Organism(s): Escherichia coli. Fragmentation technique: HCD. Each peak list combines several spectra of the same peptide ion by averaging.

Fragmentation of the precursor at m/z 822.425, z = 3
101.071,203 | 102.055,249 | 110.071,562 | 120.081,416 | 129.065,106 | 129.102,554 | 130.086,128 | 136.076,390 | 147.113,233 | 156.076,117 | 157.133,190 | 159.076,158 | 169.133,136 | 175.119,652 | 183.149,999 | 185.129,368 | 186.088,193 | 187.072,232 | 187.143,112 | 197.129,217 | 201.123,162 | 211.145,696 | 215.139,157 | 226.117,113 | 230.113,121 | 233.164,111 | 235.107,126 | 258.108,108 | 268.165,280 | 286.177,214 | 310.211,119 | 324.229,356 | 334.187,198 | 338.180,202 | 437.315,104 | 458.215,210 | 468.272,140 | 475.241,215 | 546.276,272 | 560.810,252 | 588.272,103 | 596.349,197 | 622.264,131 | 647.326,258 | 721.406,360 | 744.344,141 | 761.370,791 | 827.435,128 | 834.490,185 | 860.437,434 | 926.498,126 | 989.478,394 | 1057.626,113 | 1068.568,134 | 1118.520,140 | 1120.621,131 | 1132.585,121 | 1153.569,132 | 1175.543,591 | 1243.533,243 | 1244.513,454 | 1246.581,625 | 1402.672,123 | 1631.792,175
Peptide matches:
#1 PLLLM[+15.9949]HITQGVAGEEVNTAHYR [0.99]
Formula: C108H173N31O33S
Monoisotopic mass: 2464.2533 Da
Share of listed intensity explained: 68%
Bonds covered: 19 of 21
Order not fixed by the main ion series: P1-L2, M5-H6
Fragment annotation:
175.119 y1
338.180 y2
475.241 y3
546.276 y4
647.326 y5
761.370 y6
860.437 y7
989.478 y8
1118.520 y9
1175.543 y10
588.272 y10 2+
1246.581 y11
1402.672 y13
1631.792 y15
211.145 b2
324.229 b3
437.315 b4
721.406 b6
834.490 b7
468.272 b8 2+
1120.621 b10
560.810 b10 2+
458.215 y3-NH3
744.344 y6-NH3
183.149 a2
129.065 int(AG)
159.076 int(GE-CO)
186.088 int(QG)
187.072 int(GE)
187.143 int(IT-CO)
197.129 int(IT-H2O)
215.139 int(IT)
230.113 int(TQ)
258.108 int(AGE)
101.071 immonium Q
102.055 immonium E
110.071 immonium H
136.076 immonium Y